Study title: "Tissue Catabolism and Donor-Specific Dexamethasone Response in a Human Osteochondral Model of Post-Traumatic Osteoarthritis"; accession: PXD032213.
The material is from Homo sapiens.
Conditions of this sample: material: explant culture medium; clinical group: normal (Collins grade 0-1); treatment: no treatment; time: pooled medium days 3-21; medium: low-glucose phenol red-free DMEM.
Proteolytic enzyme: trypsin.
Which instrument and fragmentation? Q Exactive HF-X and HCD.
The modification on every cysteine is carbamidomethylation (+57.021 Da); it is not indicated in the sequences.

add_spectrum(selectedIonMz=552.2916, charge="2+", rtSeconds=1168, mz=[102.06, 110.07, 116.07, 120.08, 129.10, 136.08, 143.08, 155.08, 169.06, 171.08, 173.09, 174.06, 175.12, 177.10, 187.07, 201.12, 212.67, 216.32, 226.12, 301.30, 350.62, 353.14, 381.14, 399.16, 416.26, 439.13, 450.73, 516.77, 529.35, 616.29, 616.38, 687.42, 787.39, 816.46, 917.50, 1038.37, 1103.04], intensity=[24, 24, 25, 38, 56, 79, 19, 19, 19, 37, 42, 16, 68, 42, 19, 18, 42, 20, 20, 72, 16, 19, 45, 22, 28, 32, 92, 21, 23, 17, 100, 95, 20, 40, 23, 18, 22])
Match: EGTEASLQIR 99%
PTMs: none; Formula: C45H78N14O18; Bonds covered: 7 of 9; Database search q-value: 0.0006; Protein: Insulin-like growth factor 1 (IGF1, P05019); Residues: 163-172; Taxon: Homo sapiens; Measured neutral mass: 1102.569 Da; Stretches of unproven order: E1-G2, Q8-I9
Marked peaks: {"102.06": "a1", "169.06": "b2-H2O", "175.12": "y1", "187.07": "b2", "399.16": "b4-H2O", "416.26": "y3", "529.35": "y4", "616.38": "y5", "687.42": "y6", "816.46": "y7", "917.50": "y8"}